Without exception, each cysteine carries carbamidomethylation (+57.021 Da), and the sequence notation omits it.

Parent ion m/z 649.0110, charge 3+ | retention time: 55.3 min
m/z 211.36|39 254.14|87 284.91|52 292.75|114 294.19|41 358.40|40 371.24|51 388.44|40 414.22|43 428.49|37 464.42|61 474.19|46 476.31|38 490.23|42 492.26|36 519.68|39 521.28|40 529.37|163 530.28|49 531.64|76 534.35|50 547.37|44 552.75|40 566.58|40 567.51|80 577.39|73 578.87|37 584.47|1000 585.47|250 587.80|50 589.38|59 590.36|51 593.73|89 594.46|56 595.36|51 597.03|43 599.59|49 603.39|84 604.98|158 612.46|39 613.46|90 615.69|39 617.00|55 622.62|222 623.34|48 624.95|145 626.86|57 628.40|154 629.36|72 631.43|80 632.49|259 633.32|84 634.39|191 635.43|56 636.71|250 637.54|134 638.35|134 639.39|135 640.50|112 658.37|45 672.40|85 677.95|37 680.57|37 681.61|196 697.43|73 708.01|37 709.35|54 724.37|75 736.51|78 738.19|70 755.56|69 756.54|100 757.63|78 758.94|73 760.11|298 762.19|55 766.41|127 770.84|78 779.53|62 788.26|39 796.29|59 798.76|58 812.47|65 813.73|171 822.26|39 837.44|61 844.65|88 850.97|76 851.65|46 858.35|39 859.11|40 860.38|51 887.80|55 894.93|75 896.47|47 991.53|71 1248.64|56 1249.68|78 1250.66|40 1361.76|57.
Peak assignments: 584.47 [y5], 292.75 [y5++], 697.43 [y6], 593.73 [y11++], 837.44 [y15++], 631.43 [b6], 1248.64 [b12], 624.95 [b12++], 1361.76 [b13], 681.61 [b13++], 254.14 [b3-H2O], 672.40 [b13-H2O++], 603.39 [a6], 585.47 [y5 isotope]
Top candidate: ASIVMEQPSSFAIPVVNR (90%)
Formula: C86H141N23O26S | Calculated monoisotopic mass: 1944.0139 Da | Precursor mass error: -1.4 ppm | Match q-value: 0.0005 | Protein: Uncharacterized protein (Tb06.4M18.770, Q584S1) | Protein's organism: Trypanosoma brucei | Observed mass: 1944.011 Da | Order not fixed by the main ion series: A1-I3, V4-E6, P8-A12, P14-R18

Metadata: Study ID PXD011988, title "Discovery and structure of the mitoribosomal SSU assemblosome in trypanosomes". This sample is of Trypanosoma brucei brucei TREU927 origin. Proteins were cut into peptides with trypsin. Spectrometer: LTQ Orbitrap Elite. Fragment tolerance: 0.5 m/z.